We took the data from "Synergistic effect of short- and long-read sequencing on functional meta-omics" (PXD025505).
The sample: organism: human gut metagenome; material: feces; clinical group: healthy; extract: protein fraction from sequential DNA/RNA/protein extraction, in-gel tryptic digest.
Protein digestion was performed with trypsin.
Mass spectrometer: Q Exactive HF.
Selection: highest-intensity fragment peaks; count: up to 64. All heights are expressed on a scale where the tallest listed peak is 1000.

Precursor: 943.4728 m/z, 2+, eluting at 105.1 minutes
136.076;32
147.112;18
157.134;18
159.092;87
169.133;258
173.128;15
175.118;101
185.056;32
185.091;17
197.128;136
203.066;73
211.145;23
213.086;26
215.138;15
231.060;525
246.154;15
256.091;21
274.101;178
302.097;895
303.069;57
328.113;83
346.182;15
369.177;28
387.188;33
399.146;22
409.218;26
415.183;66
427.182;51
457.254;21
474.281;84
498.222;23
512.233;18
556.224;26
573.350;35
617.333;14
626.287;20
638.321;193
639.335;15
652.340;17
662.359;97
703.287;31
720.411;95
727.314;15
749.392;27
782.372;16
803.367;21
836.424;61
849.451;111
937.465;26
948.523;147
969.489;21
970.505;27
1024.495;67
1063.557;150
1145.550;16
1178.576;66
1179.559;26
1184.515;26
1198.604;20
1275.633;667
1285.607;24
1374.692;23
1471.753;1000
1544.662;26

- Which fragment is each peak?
  175.118  y1 +R
474.281  y3 +WL
573.350  y4 +V
720.411  y5 +F
849.451  y6 +E
948.523  y7 +V
1063.557  y8 +D
1178.576  y9 +D
1275.633  y10 +P
638.321  y10 2+
1374.692  y11 +V
1471.753  y12 +P
231.060  b2 +DD
302.097  b3 +A
415.183  b4 +I
512.233  b5 +P
457.254  y3-NH3
203.066  a2
274.101  a3
387.188  a4
169.133  PV-CO internal
185.091  PD-CO internal
197.128  PV internal
211.145  IP internal
213.086  PD internal
328.113  PDD internal
427.182  VPDD internal
556.224  PDDVE internal
703.287  PDDVEF internal
159.092  imm W

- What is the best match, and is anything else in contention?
  DDAIPVPDDVEFVWLR
Confidence: almost certain
Alternative assignments: none found

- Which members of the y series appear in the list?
  y1, y3, y4, y5, y6, y7, y8, y9, y10, y11 and y12.